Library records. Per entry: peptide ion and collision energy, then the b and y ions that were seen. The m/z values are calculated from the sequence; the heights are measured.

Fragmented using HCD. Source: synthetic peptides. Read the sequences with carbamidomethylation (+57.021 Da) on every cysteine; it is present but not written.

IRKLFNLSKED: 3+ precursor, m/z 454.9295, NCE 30
134.045 / 54 y1 | 263.087 / 8 y2 | 270.192 / 11 b2 | 296.153 / 7 y5(2+) | 329.724 / 22 b5(2+)
353.174 / 4 y6(2+) | 386.745 / 8 b6(2+) | 391.182 / 29 y3 | 398.287 / 26 b3 | 443.287 / 8 b7(2+)
478.214 / 100 y4 | 486.803 / 15 b8(2+) | 511.371 / 21 b4 | 550.851 / 20 b9(2+) | 591.298 / 47 y5
615.372 / 24 b10(2+) | 658.440 / 32 b5 | 705.341 / 27 y6 | 772.483 / 20 b6 | 972.599 / 8 b8

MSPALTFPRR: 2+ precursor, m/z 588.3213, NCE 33
175.119 / 19 y1 | 219.080 / 6 b2 | 338.698 / 1 y5(2+) | 387.170 / 5 b4 | 395.240 / 3 y6(2+)
428.273 / 7 y3 | 430.759 / 1 y7(2+) | 479.285 / 100 y8(2+) | 500.254 / 2 b5 | 522.801 / 26 y9(2+)
575.341 / 6 y4 | 676.389 / 11 y5 | 789.473 / 5 y6 | 860.510 / 4 y7 | 957.563 / 8 y8
1001.524 / 6 b9 | 1044.595 / 1 y9

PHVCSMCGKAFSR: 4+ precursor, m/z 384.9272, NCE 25
175.119 / 5 y1 | 235.119 / 45 b2 | 247.613 / 4 b4(2+) | 262.151 / 7 y2 | 275.806 / 3 y7(3+)
291.129 / 3 b5(2+) | 304.679 / 4 y5(2+) | 319.486 / 2 y8(3+) | 333.190 / 13 y6(2+) | 334.187 / 11 b3
401.840 / 2 y10(3+) | 409.219 / 14 y3 | 413.205 / 100 y7(2+) | 478.726 / 24 y8(2+) | 480.257 / 31 y4
480.550 / 2 y12(3+) | 494.218 / 7 b4 | 522.242 / 25 y9(2+) | 581.250 / 19 b5 | 602.257 / 6 y10(2+)
608.352 / 6 y5 | 665.373 / 12 y6 | 712.291 / 2 b6 | 825.404 / 7 y7

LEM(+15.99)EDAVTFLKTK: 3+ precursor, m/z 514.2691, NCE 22
147.113 / 2 y1 | 243.134 / 28 b2 | 248.160 / 3 y2 | 318.708 / 5 y5(2+) | 369.231 / 18 y6(2+)
376.255 / 4 y3 | 390.169 / 2 b3 | 418.766 / 4 y7(2+) | 454.284 / 4 y8(2+) | 489.340 / 10 y4
511.798 / 3 y9(2+) | 576.319 / 11 y10(2+) | 634.239 / 6 b5 | 636.408 / 16 y5 | 649.837 / 100 y11(2+)
714.358 / 40 y12(2+) | 737.456 / 29 y6 | 804.344 / 9 b7 | 836.524 / 2 y7 | 905.392 / 3 b8

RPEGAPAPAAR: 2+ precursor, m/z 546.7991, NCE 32
175.119 / 89 y1 | 246.156 / 4 y2 | 254.161 / 40 b2 | 304.661 / 8 b6(2+) | 383.204 / 39 b3
388.706 / 23 b8(2+) | 414.246 / 8 y4 | 424.225 / 10 b9(2+) | 440.225 / 3 b4 | 459.743 / 6 b10(2+)
468.749 / 18 y10(2+) | 511.262 / 17 b5 | 582.336 / 30 y6 | 653.373 / 4 y7 | 679.352 / 77 b7
710.394 / 59 y8 | 839.437 / 35 y9 | 847.442 / 33 b9 | 918.479 / 60 b10 | 936.490 / 100 y10

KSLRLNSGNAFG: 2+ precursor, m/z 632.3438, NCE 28
216.134 / 1 b2 | 223.108 / 29 y2 | 294.145 / 2 y3 | 428.754 / 2 b8(2+) | 485.319 / 4 b4
485.775 / 35 b9(2+) | 521.294 / 100 b10(2+) | 594.828 / 47 b11(2+) | 598.404 / 3 b5 | 712.446 / 7 b6
799.478 / 3 b7 | 856.500 / 5 b8 | 935.469 / 2 y9 | 970.543 / 12 b9 | 1041.580 / 29 b10
1048.553 / 3 y10 | 1135.585 / 11 y11

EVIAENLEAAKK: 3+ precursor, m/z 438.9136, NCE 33
147.113 / 29 y1 | 209.145 / 2 y4(2+) | 229.118 / 28 b2 | 275.208 / 39 y2 | 330.208 / 5 y6(2+)
342.202 / 7 b3 | 346.245 / 33 y3 | 387.229 / 24 y7(2+) | 413.239 / 4 b4 | 417.282 / 88 y4
451.751 / 20 y8(2+) | 487.269 / 70 y9(2+) | 542.282 / 4 b5 | 543.811 / 16 y10(2+) | 546.325 / 100 y5
656.325 / 3 b6 | 659.409 / 52 y6 | 769.409 / 1 b7 | 773.452 / 87 y7 | 902.494 / 43 y8
973.531 / 44 y9

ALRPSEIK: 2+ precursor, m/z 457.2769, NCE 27
147.113 / 40 y1 | 260.197 / 56 y2 | 327.682 / 1 b6(2+) | 341.230 / 7 b3 | 525.314 / 6 b5
573.324 / 4 y5 | 654.357 / 100 b6 | 767.441 / 30 b7